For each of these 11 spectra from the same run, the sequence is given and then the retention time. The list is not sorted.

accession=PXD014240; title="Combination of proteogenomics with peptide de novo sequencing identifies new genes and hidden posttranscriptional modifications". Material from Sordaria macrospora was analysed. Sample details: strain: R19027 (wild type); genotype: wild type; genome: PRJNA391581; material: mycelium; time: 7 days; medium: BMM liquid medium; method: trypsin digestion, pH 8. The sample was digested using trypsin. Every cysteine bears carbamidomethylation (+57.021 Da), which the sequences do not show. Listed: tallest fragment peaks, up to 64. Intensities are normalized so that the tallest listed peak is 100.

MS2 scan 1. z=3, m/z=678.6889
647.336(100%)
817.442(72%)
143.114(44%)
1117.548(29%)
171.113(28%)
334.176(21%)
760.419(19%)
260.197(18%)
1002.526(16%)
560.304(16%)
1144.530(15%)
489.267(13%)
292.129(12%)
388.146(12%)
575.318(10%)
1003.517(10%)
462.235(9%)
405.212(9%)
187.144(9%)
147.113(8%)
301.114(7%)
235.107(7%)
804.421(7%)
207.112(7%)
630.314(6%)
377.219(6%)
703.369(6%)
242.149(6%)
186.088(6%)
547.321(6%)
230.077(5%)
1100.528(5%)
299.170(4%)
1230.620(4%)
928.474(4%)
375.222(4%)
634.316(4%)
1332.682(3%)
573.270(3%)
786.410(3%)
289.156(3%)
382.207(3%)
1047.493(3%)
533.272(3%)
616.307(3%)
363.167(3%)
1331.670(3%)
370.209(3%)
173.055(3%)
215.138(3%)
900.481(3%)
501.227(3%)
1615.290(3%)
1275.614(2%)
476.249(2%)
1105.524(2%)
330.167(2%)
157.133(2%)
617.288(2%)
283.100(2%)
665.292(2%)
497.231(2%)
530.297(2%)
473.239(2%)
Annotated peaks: y1 +K 147.113 | y2 +L 260.197 | y3 +D 375.222 | y4 +N 489.267 | y5 +A 560.304 | y6 +S 647.336 | y7 +I 760.419 | y8 +G 817.442 | y10 +GQ 1002.526 | y11 +D 1117.548 | y12 +L 1230.620 | y13 +T 1331.670 | b2 +AV 171.113 | b3 +Y 334.176 | b4 +A 405.212 | b5 +G 462.235 | b6 +L 575.318 | b7 +Q 703.369 | b8 +T 804.421 | y6-NH3 630.314 | y9-NH3 928.474 | y11-NH3 1100.528 | b8-H2O 786.410 | b9-NH3 900.481 | a4 377.219 | a6 547.321 | int. DG 173.055 | int. GQ 186.088 | int. TL-CO 187.144 | int. YA-CO 207.112 | int. TL 215.138 | int. ND 230.077 | int. YA 235.107 | int. LQ 242.149 | int. YAG 292.129 | int. GLQ 299.170 | int. DGQ 301.114 | int. TLD 330.167 | int. AGLQ 370.209 | int. SAND 388.146 | y13 isotope 1332.682
Leading candidate: AVYAGLQTLDGQGISANDLK, 99%
Retention time: 64.1 min

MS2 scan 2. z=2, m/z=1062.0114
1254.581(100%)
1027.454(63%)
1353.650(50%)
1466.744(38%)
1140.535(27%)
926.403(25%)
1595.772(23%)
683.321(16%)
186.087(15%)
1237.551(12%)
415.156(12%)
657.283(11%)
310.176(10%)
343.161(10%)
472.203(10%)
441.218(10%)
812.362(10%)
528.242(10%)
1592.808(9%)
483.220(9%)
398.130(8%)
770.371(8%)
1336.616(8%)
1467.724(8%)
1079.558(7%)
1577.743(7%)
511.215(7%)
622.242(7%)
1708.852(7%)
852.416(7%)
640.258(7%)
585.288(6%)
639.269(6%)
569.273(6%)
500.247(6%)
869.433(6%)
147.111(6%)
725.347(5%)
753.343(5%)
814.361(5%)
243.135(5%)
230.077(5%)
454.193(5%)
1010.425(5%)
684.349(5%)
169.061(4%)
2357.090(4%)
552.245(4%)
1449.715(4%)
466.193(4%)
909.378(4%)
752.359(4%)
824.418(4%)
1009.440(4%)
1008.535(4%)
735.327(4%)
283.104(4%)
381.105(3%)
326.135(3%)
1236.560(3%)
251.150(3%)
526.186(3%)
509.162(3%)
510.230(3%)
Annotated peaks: y1 +K 147.111 | y2 +Y 310.176 | y3 +M 441.218 | y4 +Q 569.273 | y5 +N 683.321 | y6 +E 812.362 | y7 +N 926.403 | y8 +T 1027.454 | y9 +I 1140.535 | y10 +N 1254.581 | y11 +V 1353.650 | y12 +L 1466.744 | y13 +E 1595.772 | y14 +L 1708.852 | b2 +GQ 186.087 | b4 +ND 415.156 | b5 +L 528.242 | b6 +E 657.283 | b7 +L 770.371 | b8 +V 869.433 | y4-NH3 552.245 | y7-NH3 909.378 | y8-H2O 1009.440 | y8-NH3 1010.425 | y10-H2O 1236.560 | y10-NH3 1237.551 | y11-NH3 1336.616 | y12-NH3 1449.715 | y12-NH3²⁺ 725.347 | y13-H2O 1577.743 | b2-NH3 169.061 | b3-NH3 283.104 | b4-NH3 398.130 | b5-H2O 510.230 | b5-NH3 511.215 | b6-H2O 639.269 | b6-NH3 640.258 | b7-H2O 752.359 | b7-NH3 753.343 | b8-NH3 852.416 | a5 500.247 | int. ND 230.077 | int. LE 243.135 | int. NDL 343.161 | int. NDLE 472.203
Leading candidate: GQNDLELVNITNENQMYK, 99%
Retention time: 62.5 min

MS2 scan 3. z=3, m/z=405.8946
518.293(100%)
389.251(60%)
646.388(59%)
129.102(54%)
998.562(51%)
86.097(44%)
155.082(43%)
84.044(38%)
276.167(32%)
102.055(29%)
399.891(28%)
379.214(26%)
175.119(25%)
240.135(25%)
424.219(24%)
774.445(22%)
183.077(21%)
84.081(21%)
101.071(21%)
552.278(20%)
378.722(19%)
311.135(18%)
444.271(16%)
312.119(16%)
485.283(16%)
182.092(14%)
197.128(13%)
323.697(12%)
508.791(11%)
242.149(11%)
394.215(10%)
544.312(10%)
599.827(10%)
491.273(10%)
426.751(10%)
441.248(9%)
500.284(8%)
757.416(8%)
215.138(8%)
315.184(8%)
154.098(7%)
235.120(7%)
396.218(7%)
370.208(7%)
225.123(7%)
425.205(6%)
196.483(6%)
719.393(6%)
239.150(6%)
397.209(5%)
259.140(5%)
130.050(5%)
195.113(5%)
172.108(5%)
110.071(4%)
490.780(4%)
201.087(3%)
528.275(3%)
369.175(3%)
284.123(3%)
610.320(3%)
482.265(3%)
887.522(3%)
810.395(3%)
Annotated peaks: y1 +R 175.119 | y2 +T 276.167 | y3 +L 389.251 | y4 +E 518.293 | y5 +K 646.388 | y5²⁺ 323.697 | y6 +Q 774.445 | y7²⁺ +L 444.271 | y8²⁺ +E 508.791 | y9²⁺ +A 544.312 | y2-NH3 259.140 | y4-H2O 500.284 | y5-NH3²⁺ 315.184 | y6-NH3 757.416 | y6-H2O²⁺ 378.722 | y6-NH3²⁺ 379.214 | y8-H2O 998.562 | b2-H2O 182.092 | b2-NH3 183.077 | b3-H2O 311.135 | b3-NH3 312.119 | b4-H2O 424.219 | b4-NH3 425.205 | b5-H2O 552.278 | b7-NH3 810.395 | a1 101.071 | a2 172.108 | prec-H2O³⁺ 399.891 | int. LT-H2O 197.128 | int. AE 201.087 | int. LT 215.138 | int. LQ 242.149 | imm(E-H2O) 84.044 | imm(K-NH3) 84.081 | imm(L/I) 86.097 | imm(E) 102.055
Leading candidate: QAELQKELTR, 99%
Retention time: 13.3 min

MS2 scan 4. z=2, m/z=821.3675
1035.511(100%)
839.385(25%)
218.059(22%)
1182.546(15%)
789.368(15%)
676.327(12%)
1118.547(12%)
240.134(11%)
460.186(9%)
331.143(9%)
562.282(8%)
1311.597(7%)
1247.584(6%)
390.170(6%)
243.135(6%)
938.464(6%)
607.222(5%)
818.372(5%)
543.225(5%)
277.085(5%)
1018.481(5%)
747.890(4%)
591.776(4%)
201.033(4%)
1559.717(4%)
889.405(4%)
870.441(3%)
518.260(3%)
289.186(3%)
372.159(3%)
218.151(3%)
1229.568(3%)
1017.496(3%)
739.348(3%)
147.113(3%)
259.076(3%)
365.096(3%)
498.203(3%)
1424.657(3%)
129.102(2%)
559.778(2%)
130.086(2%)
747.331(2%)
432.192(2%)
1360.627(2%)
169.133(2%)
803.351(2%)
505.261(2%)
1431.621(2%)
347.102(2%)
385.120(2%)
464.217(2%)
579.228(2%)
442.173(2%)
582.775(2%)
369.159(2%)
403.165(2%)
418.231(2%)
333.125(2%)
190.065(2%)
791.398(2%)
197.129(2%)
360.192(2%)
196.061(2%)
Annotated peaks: y1 +K 147.113 | y2 +A 218.151 | y3 +A 289.186 | y4 +E 418.231 | y5 +S 505.261 | y6 +G 562.282 | y7 +N 676.327 | y8 +Y 839.385 | y9 +V 938.464 | y10 +P 1035.511 | y10²⁺ 518.260 | y11 +M(ox) 1182.546 | y11²⁺ 591.776 | y12 +E 1311.597 | b2 +GC 218.059 | b3 +L 331.143 | b4 +E 460.186 | b5 +M(ox) 607.222 | b7 +PV 803.351 | y1-H2O 129.102 | y1-NH3 130.086 | y10-H2O 1017.496 | y10-NH3 1018.481 | y11-CH4SO 1118.547 | y11-CH4SO²⁺ 559.778 | y11-H2O²⁺ 582.775 | y12-CH4SO 1247.584 | b4-H2O 442.173 | b5-CH4SO 543.225 | b7-CH4SO 739.348 | b14-CH4SO 1431.621 | a2 190.065 | a4 432.192 | a5 579.228 | prec-CH4SO²⁺ 789.368 | int. PV-CO 169.133 | int. PV 197.129 | int. LE 243.135 | int. EM(ox)-H2O 259.076 | int. EM(ox) 277.085 | int. PVY 360.192 | int. LEM(ox)-H2O 372.159 | int. LEM(ox) 390.170 | int. CLE 403.165
Leading candidate: GCLEM(ox)PVYNGSEAAK, 99%
Retention time: 28.5 min

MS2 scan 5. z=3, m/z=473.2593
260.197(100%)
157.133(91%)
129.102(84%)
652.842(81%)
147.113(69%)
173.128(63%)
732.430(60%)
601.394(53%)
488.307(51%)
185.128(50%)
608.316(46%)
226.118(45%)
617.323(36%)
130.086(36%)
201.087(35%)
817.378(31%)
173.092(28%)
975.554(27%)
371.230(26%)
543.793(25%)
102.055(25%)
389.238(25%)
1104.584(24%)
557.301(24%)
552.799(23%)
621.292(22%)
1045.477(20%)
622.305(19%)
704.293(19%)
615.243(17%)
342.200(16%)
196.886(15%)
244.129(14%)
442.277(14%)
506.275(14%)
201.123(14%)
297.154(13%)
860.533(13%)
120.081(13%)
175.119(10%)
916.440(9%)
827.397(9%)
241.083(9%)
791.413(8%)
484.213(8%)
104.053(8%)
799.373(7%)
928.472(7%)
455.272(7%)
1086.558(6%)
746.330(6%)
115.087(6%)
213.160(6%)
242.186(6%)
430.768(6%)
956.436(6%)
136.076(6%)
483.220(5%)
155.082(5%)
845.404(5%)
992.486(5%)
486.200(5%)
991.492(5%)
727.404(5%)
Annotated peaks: y1 +K 147.113 | y2 +L 260.197 | y3 +E 389.238 | y4 +V 488.307 | y5 +I 601.394 | y6 +M 732.430 | y7 +K 860.533 | y7²⁺ 430.768 | y8 +D 975.554 | y9 +E 1104.584 | y9²⁺ 552.799 | y10²⁺ +E 617.323 | y11²⁺ +A 652.842 | b2 +LA 185.128 | b7 817.378 | y1-H2O 129.102 | y1-NH3 130.086 | y2-H2O 242.186 | y3-H2O 371.230 | y9-H2O²⁺ 543.793 | y10-H2O²⁺ 608.316 | b7-H2O 799.373 | a2 157.133 | int. AE-CO 173.092 | int. AE 201.087 | int. IV 213.160 | int. DK 244.129 | int. IVE 342.200 | imm(E) 102.055 | imm(M) 104.053
Leading candidate: LAEEDKMIVELK, 99%
Retention time: 41.8 min

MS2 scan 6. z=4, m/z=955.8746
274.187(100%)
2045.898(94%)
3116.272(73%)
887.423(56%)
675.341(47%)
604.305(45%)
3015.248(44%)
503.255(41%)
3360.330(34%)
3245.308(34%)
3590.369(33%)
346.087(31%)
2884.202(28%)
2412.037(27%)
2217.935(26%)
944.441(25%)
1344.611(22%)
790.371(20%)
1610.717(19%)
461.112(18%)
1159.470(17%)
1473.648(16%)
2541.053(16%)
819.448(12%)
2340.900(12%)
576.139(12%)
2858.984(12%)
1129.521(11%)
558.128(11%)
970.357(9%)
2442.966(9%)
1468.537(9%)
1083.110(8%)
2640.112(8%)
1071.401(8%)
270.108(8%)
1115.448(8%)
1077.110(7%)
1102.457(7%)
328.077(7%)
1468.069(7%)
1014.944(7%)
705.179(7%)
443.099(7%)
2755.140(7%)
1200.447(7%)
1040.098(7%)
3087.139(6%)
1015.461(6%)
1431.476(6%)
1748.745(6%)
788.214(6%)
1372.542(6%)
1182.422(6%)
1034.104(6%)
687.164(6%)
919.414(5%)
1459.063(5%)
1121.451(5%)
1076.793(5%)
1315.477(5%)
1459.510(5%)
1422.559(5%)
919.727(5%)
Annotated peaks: y2 +VR 274.187 | y5 +GGD 503.255 | y6 +T 604.305 | y7 +A 675.341 | y8 +D 790.371 | y9 +P 887.423 | y10 +G 944.441 | y11 +A 1015.461 | y13 +GG 1129.521 | y16 +GGT 1344.611 | y17 +E 1473.648 | y18 +H 1610.717 | y22 2045.898 | y24 +GD 2217.935 | y26 +GH 2412.037 | y27 +E 2541.053 | y28 +V 2640.112 | y29 +D 2755.140 | y30 +E 2884.202 | y31 +M 3015.248 | y32 +T 3116.272 | y33 +E 3245.308 | y34 +D 3360.330 | y36 +DD 3590.369 | b3 +DDD 346.087 | b4 +D 461.112 | b5 +D 576.139 | b6 +E 705.179 | y22-NH3²⁺ 1014.944 | b3-H2O 328.077 | b4-H2O 443.099 | b5-H2O 558.128 | b6-H2O 687.164 | b7-H2O 788.214 | b28-H2O 2858.984 | int. GDP 270.108
Leading candidate: DDDDDETMEDVEGHGDPNSHHEGGTGGAGPDATGGDVR, 99%
Retention time: 28.2 min

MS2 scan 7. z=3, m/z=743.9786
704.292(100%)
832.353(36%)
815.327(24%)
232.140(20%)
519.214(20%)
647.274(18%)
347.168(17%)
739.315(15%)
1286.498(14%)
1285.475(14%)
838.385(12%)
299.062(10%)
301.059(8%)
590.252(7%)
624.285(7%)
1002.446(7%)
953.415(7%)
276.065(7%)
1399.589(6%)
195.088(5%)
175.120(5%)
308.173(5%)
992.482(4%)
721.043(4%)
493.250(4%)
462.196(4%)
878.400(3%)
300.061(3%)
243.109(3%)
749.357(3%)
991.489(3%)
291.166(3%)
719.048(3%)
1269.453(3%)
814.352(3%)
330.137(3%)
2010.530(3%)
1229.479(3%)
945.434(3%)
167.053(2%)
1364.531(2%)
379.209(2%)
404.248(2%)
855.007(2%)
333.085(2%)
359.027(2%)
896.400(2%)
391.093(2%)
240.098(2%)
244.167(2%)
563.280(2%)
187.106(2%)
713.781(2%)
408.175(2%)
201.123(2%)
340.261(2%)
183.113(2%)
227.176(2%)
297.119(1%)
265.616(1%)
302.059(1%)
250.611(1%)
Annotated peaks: y1 +R 175.120 | y2 +G 232.140 | y3 +D 347.168 | y4 +D 462.196 | y5 +G 519.214 | y6 +A 590.252 | y7 +G 647.274 | y8 +G 704.292 | y9 +Q 832.353 | y10 +L 945.434 | y11 +G 1002.446 | b2 +GH 195.088 | b3 +L 308.173 | b4 +A 379.209 | b5 +N 493.250 | b6 +M 624.285 | b7 +D 739.315 | b8 +V 838.385 | b9 +D 953.415 | b12 +CDG 1285.475 | y3-NH3 330.137 | y9-H2O 814.352 | y9-NH3 815.327 | int. QGG 243.109 | int. DC 276.065 | int. CDG 333.085 | int. DCD 391.093
Leading candidate: GHLANMDVDCDGLQGGAGDDGR, 99%
Retention time: 35.1 min

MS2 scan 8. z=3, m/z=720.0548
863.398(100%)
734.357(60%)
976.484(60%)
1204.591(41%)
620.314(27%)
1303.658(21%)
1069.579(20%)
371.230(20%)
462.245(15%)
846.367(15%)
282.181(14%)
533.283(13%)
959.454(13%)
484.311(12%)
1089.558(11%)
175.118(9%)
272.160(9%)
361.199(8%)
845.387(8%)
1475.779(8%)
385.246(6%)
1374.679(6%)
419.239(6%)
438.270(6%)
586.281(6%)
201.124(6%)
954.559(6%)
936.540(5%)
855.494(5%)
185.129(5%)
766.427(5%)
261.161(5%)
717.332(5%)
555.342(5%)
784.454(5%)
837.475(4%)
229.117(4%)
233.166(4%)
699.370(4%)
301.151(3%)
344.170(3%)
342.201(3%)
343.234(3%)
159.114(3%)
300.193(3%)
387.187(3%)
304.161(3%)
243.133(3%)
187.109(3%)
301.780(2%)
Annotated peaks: y1 +R 175.118 | y2 +W 361.199 | y3 +T 462.245 | y4 +A 533.283 | y5 +S 620.314 | y6 +N 734.357 | y7 +E 863.398 | y8 +I 976.484 | y9 +I 1089.558 | y10 +D 1204.591 | y11 +V 1303.658 | y12 +A 1374.679 | b2 +VS 187.109 | b3 +L 300.193 | b4 +A 371.230 | b5 +I 484.311 | b6 +A 555.342 | b8 +QT 784.454 | b9 +A 855.494 | b10 +V 954.559 | b11 +D 1069.579 | y2-NH3 344.170 | y6-NH3 717.332 | y7-H2O 845.387 | y7-NH3 846.367 | y8-NH3 959.454 | b3-H2O 282.181 | b9-H2O 837.475 | b10-H2O 936.540 | a2 159.114 | a4 343.234 | int. LA 185.129 | int. SL 201.124 | int. DI 229.117 | int. IE 243.133 | int. SLA 272.160 | int. AQT 301.151 | int. DII 342.201 | int. SLAI 385.246 | int. TAVD 387.187
Leading candidate: VSLAIAQTAVDIIENSATWR, 99%
Retention time: 108.1 min

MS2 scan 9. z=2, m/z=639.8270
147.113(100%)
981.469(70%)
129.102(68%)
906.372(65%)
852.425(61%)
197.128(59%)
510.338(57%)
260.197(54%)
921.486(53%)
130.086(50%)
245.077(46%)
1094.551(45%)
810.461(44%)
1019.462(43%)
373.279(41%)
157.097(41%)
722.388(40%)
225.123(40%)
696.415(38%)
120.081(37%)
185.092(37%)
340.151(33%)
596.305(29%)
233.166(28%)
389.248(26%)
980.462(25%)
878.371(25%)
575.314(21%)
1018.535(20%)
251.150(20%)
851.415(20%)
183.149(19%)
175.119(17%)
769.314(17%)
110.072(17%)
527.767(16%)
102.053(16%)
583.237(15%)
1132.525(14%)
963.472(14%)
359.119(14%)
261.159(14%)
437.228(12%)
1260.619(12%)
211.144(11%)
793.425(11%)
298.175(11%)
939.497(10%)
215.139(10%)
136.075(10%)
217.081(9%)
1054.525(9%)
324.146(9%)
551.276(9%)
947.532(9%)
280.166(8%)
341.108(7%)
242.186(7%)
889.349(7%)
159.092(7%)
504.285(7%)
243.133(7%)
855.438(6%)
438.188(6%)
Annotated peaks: y1 +K 147.113 | y2 +L 260.197 | y3 +L 373.279 | y4 +H 510.338 | y5 +W 696.415 | y6 +N 810.461 | y7 +E 939.497 | y8 +D 1054.525 | y8²⁺ 527.767 | b2 +(pyro)-QL 225.123 | b3 +D 340.151 | b5 +EN 583.237 | b6 +W 769.314 | b7 +H 906.372 | b8 +L 1019.462 | b9 +L 1132.525 | y1-H2O 129.102 | y1-NH3 130.086 | y2-H2O 242.186 | y6-NH3 793.425 | y7-H2O 921.486 | y9-H2O²⁺ 575.314 | b7-NH3 889.349 | a2 197.128 | a7 878.371 | int. DE-CO 217.081 | int. DE 245.077 | int. HL 251.150 | int. WH 324.146 | int. DEN-H2O 341.108 | int. DEN 359.119 | int. WHL 437.228 | int. NWH 438.188 | imm(H) 110.072 | imm(W) 159.092
Leading candidate: (pyro)-QLDENWHLLK, 99%
Retention time: 64.7 min

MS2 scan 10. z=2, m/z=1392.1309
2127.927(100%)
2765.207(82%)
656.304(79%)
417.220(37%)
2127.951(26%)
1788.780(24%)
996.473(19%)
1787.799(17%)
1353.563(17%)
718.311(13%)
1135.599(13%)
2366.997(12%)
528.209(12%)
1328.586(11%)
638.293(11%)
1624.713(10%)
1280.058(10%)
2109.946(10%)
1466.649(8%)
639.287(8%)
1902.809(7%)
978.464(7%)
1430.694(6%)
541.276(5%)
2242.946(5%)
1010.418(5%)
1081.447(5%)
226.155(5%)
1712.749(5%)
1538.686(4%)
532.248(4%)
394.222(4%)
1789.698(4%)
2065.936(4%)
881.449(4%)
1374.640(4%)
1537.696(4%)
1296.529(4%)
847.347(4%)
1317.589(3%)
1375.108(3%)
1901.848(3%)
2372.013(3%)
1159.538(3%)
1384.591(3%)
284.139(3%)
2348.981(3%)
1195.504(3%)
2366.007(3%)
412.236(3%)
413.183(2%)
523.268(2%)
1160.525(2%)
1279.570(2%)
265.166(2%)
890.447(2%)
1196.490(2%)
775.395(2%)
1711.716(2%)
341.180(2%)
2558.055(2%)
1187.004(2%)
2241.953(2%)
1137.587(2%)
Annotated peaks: y4 417.220 | y5 +D 532.248 | y7 +GE 718.311 | y8 +E 847.347 | y9 +Y 1010.418 | y10 +A 1081.447 | y11 +N 1195.504 | y12 +T 1296.529 | y13 +G 1353.563 | y14 +L 1466.649 | y15 +A 1537.696 | y16 +S 1624.713 | y17 +Y 1787.799 | y18 +D 1902.809 | y20 +PK 2127.951 | y21 +D 2242.946 | y22 +E 2372.013 | y23²⁺ +W 1279.570 | b2 +KP 226.155 | b3 +W 412.236 | b4 +E 541.276 | b5 +D 656.304 | b7 +PK 881.449 | b8 +D 996.473 | b9 +Y 1159.538 | b11 +SA 1317.589 | b12 +L 1430.694 | b18 2065.936 | b21 +GED 2366.997 | y20-H2O 2109.946 | b3-H2O 394.222 | b4-H2O 523.268 | b5-H2O 638.293 | b5-NH3 639.287 | b8-H2O 978.464 | int. PW 284.139 | int. DPK 341.180 | int. PWE 413.183 | int. PWED 528.209 | y15 isotope 1538.686
Leading candidate: KPWEDPKDYSALGTNAYEGEDGQGR, 99%
Retention time: 41.4 min

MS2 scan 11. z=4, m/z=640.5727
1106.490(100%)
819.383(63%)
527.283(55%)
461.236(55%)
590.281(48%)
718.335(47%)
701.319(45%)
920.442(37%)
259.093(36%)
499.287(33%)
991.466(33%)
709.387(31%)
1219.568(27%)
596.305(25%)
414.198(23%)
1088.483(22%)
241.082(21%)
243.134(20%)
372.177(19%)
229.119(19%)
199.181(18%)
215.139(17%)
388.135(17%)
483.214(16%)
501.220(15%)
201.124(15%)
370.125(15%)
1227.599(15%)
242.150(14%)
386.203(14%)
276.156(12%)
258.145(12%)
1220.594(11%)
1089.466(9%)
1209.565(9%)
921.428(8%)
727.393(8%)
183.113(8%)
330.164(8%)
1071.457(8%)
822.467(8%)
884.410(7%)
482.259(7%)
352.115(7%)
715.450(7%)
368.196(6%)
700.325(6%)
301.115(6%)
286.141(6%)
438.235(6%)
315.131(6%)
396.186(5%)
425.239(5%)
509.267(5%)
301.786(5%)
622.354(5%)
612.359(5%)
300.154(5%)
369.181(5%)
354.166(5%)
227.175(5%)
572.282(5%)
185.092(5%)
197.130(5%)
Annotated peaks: y2 +EK 276.156 | y4 +GQ 461.236 | y5 +E 590.281 | y6 +Q 718.335 | y7 +T 819.383 | y8 +T 920.442 | y9 +A 991.466 | y10 +D 1106.490 | y11 +I 1219.568 | b3 +LGD 286.141 | b5 +AG 414.198 | b6 +I 527.283 | b8 +LS 727.393 | b12 1227.599 | y3-H2O 386.203 | y6-H2O 700.325 | y6-NH3 701.319 | y10-H2O 1088.483 | y10-NH3 1089.466 | b5-H2O 396.186 | b6-H2O 509.267 | b7-H2O 622.354 | b8-H2O 709.387 | b9-H2O 822.467 | a3 258.145 | a6 499.287 | int. LS-H2O 183.113 | int. IL-CO 199.181 | int. LS 201.124 | int. LE-CO 215.139 | int. IL 227.175 | int. ID 229.119 | int. EE-H2O 241.082 | int. AGI 242.150 | int. LE 243.134 | int. EE 259.093 | int. IDA 300.154 | int. GDAG 301.115 | int. QEG 315.131 | int. SLE 330.164 | int. LEE-H2O 354.166 | int. EEE-H2O 370.125 | int. LEE 372.177 | int. EEE 388.135 | int. LEEE 501.220
Leading candidate: LGDAGILSLEEEIIDATTQEGQEK, 99%
Retention time: 106.7 min